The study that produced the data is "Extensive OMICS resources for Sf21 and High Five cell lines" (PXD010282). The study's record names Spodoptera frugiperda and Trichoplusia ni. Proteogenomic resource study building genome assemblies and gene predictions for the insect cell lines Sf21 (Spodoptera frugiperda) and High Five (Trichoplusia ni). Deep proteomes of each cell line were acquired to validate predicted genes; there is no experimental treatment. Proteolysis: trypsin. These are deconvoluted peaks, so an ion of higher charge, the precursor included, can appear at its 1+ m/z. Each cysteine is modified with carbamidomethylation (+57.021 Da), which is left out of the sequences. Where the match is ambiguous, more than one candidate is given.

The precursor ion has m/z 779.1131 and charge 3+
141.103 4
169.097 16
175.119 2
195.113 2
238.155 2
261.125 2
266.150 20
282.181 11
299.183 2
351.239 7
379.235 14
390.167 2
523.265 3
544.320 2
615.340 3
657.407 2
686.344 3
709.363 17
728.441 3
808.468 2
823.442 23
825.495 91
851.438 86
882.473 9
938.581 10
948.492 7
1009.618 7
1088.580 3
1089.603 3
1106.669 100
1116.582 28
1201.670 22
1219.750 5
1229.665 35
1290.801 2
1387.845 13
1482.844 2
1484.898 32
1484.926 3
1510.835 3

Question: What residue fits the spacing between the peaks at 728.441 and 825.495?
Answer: Gap: 97.054 | Match: proline (P) | Residue mass: 97.053

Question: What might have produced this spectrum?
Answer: RAAPPTDAAPPALPALPALQLGAR - confident

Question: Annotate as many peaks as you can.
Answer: 141.103: internal AP-CO, 169.097: internal AP, 175.119: y1, 195.113: internal PP, 266.150: internal APP, 282.181: internal PAL, 299.183: b3, 379.235: internal PPAL, 544.320: y5, 615.340: b13++, 657.407: y6, 709.363: b7, 728.441: y7, 808.468: y8-NH3, 823.442: a9, 825.495: y8, 851.438: b9, 938.581: y9, 948.492: b10, 1009.618: y10, 1088.580: a12, 1106.669: y11, 1116.582: b12, 1201.670: a13, 1219.750: y12, 1229.665: b13, 1290.801: y13, 1387.845: y14, 1482.844: a16, 1484.898: y15, 1510.835: b16

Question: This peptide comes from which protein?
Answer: Kelch-like protein diablo (LOC113493712, A0A7E5VGR5, Trichoplusia ni), residues 280 to 303.